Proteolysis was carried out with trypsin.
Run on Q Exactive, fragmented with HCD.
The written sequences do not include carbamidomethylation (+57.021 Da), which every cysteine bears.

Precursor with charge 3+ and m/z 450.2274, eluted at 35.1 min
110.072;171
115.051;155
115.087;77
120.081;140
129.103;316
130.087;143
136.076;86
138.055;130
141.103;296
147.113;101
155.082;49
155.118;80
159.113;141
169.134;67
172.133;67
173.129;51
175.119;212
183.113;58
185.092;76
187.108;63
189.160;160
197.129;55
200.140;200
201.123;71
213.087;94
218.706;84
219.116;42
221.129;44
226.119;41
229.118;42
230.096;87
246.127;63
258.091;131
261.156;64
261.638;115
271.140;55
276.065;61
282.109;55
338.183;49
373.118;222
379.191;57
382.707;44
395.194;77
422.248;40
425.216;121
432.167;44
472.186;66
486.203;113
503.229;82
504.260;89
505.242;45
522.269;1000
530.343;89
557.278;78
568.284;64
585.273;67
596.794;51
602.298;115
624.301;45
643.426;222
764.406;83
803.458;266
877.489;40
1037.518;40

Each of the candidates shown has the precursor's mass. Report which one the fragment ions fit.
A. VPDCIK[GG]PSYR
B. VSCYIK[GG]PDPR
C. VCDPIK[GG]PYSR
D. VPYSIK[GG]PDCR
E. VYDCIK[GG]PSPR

A fits best. b and y ions that find a matching peak: 12 for A, 2 for B, 9 for C, 3 for D and 1 for E.

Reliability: firm
Peak assignments:
* 175.119 = y1 +R
* 338.183 = y2 +Y
* 425.216 = y3 +S
* 522.269 = y4 +P
* 261.638 = y4(2+)
* 764.406 = y5 +K[GG]
* 382.707 = y5(2+)
* 877.489 = y6 +I
* 1037.518 = y7 +C
* 197.129 = b2 +VP
* 472.186 = b4 +DC
* 585.273 = b5 +I
* 504.260 = y4-H2O
* 505.242 = y4-NH3
* 169.134 = a2
* 557.278 = a5
* 373.118 = int(PDC)
* 486.203 = int(PDCI)
* 136.076 = immonium Y